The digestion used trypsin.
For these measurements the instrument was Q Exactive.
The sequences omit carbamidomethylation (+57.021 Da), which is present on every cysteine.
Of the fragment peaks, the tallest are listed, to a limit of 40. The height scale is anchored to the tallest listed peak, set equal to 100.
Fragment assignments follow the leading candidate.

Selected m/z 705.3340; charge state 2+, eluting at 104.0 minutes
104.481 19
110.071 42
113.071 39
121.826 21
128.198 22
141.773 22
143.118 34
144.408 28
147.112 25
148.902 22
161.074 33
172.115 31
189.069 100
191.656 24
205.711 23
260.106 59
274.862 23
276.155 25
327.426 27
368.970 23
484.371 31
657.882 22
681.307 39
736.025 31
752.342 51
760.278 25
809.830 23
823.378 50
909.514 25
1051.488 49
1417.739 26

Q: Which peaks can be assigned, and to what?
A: 189.069 -> b2+, 260.106 -> b3+, 752.342 -> y6+, 823.378 -> y7+, 1051.488 -> y9+, 681.307 -> y5+, 161.074 -> a2+, 276.155 -> y2+, 147.112 -> y1+

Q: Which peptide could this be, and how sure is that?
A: GMAVDLAAFEEEK (confidence 99%)

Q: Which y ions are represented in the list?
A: y1, y2, y5, y6, y7 and y9.